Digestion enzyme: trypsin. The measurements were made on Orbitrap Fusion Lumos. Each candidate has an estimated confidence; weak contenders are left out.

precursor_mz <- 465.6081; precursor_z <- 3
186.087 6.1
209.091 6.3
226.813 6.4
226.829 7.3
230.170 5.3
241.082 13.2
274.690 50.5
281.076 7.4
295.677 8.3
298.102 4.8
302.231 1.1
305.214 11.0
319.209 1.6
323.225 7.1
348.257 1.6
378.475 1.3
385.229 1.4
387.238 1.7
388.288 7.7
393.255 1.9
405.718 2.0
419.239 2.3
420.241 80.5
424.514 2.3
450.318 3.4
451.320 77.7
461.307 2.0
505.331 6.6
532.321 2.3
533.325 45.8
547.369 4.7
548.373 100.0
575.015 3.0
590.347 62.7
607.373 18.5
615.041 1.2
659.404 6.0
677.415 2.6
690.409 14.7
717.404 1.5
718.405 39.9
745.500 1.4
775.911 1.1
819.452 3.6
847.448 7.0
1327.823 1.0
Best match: [TMTpro]-DLGQEPK[TMTpro]
Reliability: 99%
PTMs: a TMTpro tag on the N-terminus and a TMTpro tag on K7; Chemical formula: C49[13C]14H105N11[15N]4O19; Monoisotopic mass: 1393.8062 Da; Precursor mass error: -2.7 ppm; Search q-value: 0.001; Observed mass: 1393.802 Da; Order not fixed by the main ion series: none
Fragment ions: [(451.320, "y1"), (548.373, "y2"), (274.690, "y2++"), (677.415, "y3"), (420.241, "b1"), (533.325, "b2"), (590.347, "b3"), (718.405, "b4"), (847.448, "b5"), (659.404, "y3-H2O"), (505.331, "a2"), (690.409, "a4"), (819.452, "a5"), (186.087, "internal GQ"), (305.214, "whole tag")]